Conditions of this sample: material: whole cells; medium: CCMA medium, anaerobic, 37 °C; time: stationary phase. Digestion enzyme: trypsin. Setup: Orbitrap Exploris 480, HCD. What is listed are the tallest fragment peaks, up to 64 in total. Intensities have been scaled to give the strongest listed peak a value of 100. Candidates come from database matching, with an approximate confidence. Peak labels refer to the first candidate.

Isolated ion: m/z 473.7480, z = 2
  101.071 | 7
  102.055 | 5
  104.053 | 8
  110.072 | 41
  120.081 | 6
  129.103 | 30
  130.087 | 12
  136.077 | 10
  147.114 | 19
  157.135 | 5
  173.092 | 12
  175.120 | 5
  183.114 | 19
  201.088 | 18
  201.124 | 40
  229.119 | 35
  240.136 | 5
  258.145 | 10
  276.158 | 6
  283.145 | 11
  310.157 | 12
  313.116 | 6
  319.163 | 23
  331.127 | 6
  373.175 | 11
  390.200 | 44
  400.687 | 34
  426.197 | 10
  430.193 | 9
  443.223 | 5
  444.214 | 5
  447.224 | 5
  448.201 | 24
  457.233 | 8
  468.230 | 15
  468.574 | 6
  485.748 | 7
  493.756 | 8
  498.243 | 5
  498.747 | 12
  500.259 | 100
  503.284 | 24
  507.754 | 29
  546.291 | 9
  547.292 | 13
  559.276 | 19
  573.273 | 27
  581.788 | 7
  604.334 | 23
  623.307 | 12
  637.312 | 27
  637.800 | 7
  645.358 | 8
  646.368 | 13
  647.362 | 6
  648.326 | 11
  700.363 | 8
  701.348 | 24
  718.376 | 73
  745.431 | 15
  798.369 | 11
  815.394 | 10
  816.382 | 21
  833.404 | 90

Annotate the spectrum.
147.114 → y1 +K
276.158 → y2 +E
390.200 → y3 +N
503.284 → y4 +I
604.334 → y5 +T
718.376 → y6 +N
833.404 → y7 +D
229.119 → b2 +LD
444.214 → b4 +NT
129.103 → y1-H2O
130.087 → y1-NH3
258.145 → y2-H2O
373.175 → y3-NH3
700.363 → y6-H2O
701.348 → y6-NH3
815.394 → y7-H2O
816.382 → y7-NH3
426.197 → b4-H2O
201.124 → a2
313.116 → internal DNT-H2O
331.127 → internal DNT
102.055 → Imm-E

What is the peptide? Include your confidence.
LDNTINEK
Confidence: confident, 99%

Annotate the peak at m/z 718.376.
You are looking at y6 at m/z 718.376, which corresponds to the last 6 residues (NTINEK), charge 1+.